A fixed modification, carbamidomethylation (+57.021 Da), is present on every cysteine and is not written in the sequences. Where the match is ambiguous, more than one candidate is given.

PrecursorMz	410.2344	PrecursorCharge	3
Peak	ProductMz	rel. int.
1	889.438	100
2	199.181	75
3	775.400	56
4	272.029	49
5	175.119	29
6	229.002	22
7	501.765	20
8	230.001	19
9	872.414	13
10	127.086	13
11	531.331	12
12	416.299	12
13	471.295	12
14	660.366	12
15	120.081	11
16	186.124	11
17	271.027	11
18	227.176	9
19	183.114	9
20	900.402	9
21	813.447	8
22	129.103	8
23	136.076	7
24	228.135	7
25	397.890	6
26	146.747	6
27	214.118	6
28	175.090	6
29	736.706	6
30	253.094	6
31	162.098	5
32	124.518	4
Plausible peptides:
- LLLNDEDLKR [99%]
Error: -0.8 ppm
Backbone bonds with an ion: 7 of 9
From protein: Uncharacterized protein LOC113505626 isoform X1 (LOC113505626, A0A7E5WTR7)
Location: 28-37
Taxon: Trichoplusia ni
Fragment annotation: 175.119 y1 | 416.299 y3 | 531.331 y4 | 660.366 y5 | 775.400 y6 | 889.438 y7 | 501.765 y8^2+ | 227.176 b2 | 872.414 y7-NH3 | 199.181 a2 | 228.135 internal LN

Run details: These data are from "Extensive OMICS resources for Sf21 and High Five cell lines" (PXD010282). Species in the dataset: Spodoptera frugiperda and Trichoplusia ni. Conditions of this sample: strain: High Five; material: cells; extract: tryptic peptides, high pH reversed-phase prefractionated; method: MaxQuant Andromeda peak list, HCD FTMS. Digestion enzyme: trypsin. The software merged each recognised isotope cluster into one peak at charge 1.